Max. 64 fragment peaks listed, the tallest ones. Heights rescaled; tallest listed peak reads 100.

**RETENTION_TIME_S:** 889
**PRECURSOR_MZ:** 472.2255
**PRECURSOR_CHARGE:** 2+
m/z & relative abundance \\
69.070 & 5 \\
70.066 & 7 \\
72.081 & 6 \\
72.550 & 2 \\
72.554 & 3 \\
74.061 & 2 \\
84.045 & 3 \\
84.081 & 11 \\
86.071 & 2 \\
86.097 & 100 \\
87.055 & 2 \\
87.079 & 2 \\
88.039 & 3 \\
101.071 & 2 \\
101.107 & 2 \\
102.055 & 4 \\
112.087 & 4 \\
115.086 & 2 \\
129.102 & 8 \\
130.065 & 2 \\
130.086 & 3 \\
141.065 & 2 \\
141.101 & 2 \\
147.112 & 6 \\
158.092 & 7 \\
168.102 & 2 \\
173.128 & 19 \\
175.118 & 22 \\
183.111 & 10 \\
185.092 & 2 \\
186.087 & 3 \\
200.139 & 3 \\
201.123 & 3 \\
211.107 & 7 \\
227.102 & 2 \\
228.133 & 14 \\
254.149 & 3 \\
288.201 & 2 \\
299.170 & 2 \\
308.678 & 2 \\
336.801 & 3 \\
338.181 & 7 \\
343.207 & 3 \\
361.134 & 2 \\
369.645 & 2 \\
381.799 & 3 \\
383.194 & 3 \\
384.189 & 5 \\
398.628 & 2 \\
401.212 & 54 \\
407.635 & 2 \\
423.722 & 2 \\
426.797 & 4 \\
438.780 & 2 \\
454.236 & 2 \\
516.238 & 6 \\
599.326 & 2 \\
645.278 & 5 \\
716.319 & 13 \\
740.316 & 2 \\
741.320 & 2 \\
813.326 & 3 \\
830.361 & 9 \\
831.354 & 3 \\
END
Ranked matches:
* INAEDPER | very strong
Modifications: none
Calculated monoisotopic mass: 942.4407 Da
Intensity explained: 65%
Backbone bonds with an ion: 6 of 7
Protein match: Biotin carboxylase (accC, A0A0K2GCB2)
Residues: 339-346
Species: Nitrospira moscoviensis
Stretches of unproven order: P6-E7
Explained peaks: y1 = 175.118 | y3 = 401.212 | y4 = 516.238 | y5 = 645.278 | y6 = 716.319 | y7 = 830.361 | b2 = 228.133 | b3 = 299.170 | y1-NH3 = 158.092 | y3-NH3 = 384.189 | y7-NH3 = 813.326 | b2-NH3 = 211.107 | a2 = 200.139 | internal-NA = 186.087 | internal-PE = 227.102 | immonium P = 70.066 | immonium E-H2O = 84.045 | immonium L/I = 86.097 | immonium N = 87.055 | immonium D = 88.039 | immonium E = 102.055 | immonium R-NH3 = 112.087

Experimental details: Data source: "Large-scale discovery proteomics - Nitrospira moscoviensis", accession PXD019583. The sample derives from Nitrospira moscoviensis. The sample: run type: fraction series; strain: M-1; genome: NZ_CP011801.1; material: cells; medium: NOB mineral salts medium with nitrite; setting: membrane bioreactor, steady state; extract: soluble protein fraction, high pH reversed-phase fractionated; fraction: high pH fraction 1. Cleaved with trypsin. Instrument used: Q Exactive.